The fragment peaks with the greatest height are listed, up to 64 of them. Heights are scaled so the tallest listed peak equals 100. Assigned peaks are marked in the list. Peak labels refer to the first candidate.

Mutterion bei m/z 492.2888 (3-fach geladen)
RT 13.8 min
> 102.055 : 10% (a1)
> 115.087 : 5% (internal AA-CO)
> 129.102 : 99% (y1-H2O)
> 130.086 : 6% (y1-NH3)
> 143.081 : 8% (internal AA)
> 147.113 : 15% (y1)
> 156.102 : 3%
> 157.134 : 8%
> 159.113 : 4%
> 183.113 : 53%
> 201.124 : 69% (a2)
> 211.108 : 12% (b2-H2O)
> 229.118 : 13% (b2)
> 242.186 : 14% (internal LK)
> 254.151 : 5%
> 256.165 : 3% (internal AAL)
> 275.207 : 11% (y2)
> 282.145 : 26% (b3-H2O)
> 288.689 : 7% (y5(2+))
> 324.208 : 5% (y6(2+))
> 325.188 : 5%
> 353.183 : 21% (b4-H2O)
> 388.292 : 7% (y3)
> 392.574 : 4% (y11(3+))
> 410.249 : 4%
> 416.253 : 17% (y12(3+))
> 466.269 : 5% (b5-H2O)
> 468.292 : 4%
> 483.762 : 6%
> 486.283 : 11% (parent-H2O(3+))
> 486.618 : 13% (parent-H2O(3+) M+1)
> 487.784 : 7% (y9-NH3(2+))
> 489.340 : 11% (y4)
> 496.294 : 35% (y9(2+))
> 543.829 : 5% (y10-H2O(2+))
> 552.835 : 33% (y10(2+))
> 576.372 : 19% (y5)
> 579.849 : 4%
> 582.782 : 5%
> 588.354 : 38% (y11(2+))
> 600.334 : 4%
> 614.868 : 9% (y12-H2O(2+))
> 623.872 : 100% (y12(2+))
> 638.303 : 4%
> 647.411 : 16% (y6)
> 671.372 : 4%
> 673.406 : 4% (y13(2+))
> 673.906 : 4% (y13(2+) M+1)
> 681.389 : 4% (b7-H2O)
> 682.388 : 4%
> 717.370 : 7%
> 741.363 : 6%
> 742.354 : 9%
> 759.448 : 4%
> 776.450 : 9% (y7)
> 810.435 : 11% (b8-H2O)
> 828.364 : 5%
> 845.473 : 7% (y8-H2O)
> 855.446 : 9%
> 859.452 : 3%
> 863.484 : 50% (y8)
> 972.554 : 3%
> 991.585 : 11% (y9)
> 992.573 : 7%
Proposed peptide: EVAALKSEASTLKK
Est. probability: 0.99
Alternative assignments: none close
Modified residues: none
Formula: C64H115N17O22
Precursor mass error: +2.9 ppm
Explained intensity: 82%
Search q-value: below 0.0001
Protein match: Peptidyl-prolyl cis-trans isomerase (Celly_1423, F0RHY6)
Species: Cellulophaga lytica
Measured neutral mass: 1473.845 Da
Order not fixed by the main ion series: none

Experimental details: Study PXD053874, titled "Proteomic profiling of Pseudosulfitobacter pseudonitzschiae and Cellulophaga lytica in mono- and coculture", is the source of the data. The study covers Cellulophaga lytica and Pseudosulfitobacter pseudonitzschiae. The sample: material: cells from agar colonies; medium: RMAR agar (1.2% agar). Protein cleavage by trypsin. Data were collected with HCD fragmentation on Orbitrap Exploris 480.